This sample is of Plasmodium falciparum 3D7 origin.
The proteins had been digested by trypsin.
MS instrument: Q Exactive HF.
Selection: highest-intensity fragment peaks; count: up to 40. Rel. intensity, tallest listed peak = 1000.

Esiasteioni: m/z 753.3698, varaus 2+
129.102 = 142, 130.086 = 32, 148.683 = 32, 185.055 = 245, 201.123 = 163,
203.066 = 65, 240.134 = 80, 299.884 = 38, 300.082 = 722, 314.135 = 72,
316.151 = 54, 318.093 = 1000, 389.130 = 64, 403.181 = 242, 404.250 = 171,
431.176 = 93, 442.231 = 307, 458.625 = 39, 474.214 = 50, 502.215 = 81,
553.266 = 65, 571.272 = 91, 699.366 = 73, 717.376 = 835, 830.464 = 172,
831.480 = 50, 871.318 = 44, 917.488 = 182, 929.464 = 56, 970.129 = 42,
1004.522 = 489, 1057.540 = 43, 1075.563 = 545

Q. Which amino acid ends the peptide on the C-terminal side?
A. Lysine, i.e. K.

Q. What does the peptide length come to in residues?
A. It contains 14 residues.

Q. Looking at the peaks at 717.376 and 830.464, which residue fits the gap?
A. The distance between the peaks is 113.088, which fits the residue mass of leucine or isoleucine (L/I), 113.084.

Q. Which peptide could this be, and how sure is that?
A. DSDIASSLPSEKEK [very high]

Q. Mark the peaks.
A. 404.250: y3 | 717.376: y6 | 830.464: y7 | 917.488: y8 | 1004.522: y9 | 1075.563: y10 | 203.066: b2 | 318.093: b3 | 431.176: b4 | 502.215: b5 | 129.102: y1-H2O | 130.086: y1-NH3 | 699.366: y6-H2O | 185.055: b2-H2O | 300.082: b3-H2O | 403.181: a4 | 201.123: internal-SL | 314.135: internal-PSE | 316.151: internal-SDI | 442.231: internal-PSEK | 571.272: internal-PSEKE

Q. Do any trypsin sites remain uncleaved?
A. Cleavage was missed after K12, for a total of 1.